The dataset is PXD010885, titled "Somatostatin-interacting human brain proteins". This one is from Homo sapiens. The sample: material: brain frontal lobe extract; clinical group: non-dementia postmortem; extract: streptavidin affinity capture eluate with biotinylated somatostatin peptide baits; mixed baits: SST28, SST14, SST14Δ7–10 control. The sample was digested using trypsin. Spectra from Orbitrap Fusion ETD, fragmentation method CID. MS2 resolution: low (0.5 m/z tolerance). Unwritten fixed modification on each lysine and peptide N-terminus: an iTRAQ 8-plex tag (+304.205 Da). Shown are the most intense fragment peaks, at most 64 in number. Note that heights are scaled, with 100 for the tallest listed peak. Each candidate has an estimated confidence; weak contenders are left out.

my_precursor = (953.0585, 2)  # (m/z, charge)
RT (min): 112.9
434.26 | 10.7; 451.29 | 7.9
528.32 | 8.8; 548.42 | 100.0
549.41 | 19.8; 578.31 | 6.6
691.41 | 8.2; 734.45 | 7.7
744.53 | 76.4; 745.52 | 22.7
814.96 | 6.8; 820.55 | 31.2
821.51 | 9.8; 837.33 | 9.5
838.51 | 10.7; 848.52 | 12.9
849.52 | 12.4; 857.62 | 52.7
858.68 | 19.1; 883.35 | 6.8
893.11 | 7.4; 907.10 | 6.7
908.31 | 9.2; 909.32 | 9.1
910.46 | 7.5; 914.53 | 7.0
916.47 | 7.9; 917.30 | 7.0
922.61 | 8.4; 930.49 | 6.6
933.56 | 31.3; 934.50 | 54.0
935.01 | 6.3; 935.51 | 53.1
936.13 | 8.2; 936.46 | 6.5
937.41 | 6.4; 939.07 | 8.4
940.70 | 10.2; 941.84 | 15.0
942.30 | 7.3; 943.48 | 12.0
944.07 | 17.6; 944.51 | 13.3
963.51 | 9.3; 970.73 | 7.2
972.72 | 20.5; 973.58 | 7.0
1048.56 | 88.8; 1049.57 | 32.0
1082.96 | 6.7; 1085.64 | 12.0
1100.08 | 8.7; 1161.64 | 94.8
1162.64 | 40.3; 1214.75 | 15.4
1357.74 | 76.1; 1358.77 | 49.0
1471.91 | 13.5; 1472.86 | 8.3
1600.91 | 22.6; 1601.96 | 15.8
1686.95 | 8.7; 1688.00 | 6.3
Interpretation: EGSIEIDIPVPK
Certainty: 99%
Other contenders: none
Molecular formula: C72[13C]14H145N19[15N]2O26 | Error: -2.9 ppm | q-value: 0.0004 | Protein match: Methylcrotonoyl-CoA carboxylase subunit alpha, mitochondrial (MCCC1, Q96RQ3) | Position in protein: 624-635 | Species: Homo sapiens | Measured neutral mass: 1904.102 Da | Residues whose order the peaks leave open: G2-S3, P9-V10
Peaks accounted for:
548.42 → y(2)+
1161.64 → b(8)+
1048.56 → b(7)+
744.53 → y(4)+
1357.74 → b(10)+
857.62 → y(5)+
1358.77 → b(10)+ iso1
1162.64 → b(8)+ iso1
1049.57 → b(7)+ iso1
933.56 → b(6)+
820.55 → b(5)+
745.52 → y(4)+ iso1
972.72 → y(6)+
549.41 → y(2)+ iso1
858.68 → y(5)+ iso1
944.07 → parent-H2O++
1214.75 → y(8)+
1471.91 → y(11)+
1085.64 → y(7)+
434.26 → b(1)+
821.51 → b(5)+ iso1
1472.86 → y(11)+ iso1
691.41 → b(4)+
451.29 → y(1)+
973.58 → y(6)+ iso1
578.31 → b(3)+